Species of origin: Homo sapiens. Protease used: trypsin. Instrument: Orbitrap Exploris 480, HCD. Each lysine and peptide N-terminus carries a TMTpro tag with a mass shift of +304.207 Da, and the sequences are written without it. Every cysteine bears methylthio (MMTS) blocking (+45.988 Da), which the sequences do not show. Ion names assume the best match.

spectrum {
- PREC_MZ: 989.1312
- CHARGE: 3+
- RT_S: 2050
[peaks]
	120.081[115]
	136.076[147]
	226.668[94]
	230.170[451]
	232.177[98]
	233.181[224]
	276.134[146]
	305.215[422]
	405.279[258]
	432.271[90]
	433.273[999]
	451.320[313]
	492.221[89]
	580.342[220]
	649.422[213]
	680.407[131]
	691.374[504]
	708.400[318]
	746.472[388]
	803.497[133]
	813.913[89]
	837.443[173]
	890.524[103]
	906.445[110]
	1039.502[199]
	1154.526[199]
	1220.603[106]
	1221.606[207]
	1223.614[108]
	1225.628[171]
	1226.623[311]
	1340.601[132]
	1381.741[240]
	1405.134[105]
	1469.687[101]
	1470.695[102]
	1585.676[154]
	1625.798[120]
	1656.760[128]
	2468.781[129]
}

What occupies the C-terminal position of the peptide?
Residue: lysine (K).

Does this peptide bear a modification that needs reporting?
No, none.

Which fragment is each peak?
120.081 -> F immonium, 136.076 -> Y immonium, 276.134 -> FQ internal, 305.215 -> intact tag, 405.279 -> a1, 433.273 -> b1, 451.320 -> y1, 492.221 -> DYGR internal, 580.342 -> b2, 649.422 -> y3, 680.407 -> a3, 691.374 -> y10^2+, 708.400 -> b3, 746.472 -> y4, 803.497 -> y5, 837.443 -> b4, 890.524 -> y6, 906.445 -> y14^2+, 1039.502 -> b6, 1154.526 -> b7, 1340.601 -> b9, 1381.741 -> y10, 1625.798 -> y12

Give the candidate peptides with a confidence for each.
QFQESDDADEDYGRDSGPPTK (prob. 99%)

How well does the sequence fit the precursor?
Calculated m/z 989.1363 implies an error of -5.1 ppm.

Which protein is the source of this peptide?
Nuclear ubiquitous casein and cyclin-dependent kinase substrate 1 (NUCKS1, Q9H1E3), residues 15 to 35.

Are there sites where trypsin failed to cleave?
Number missed: 1, directly after R14.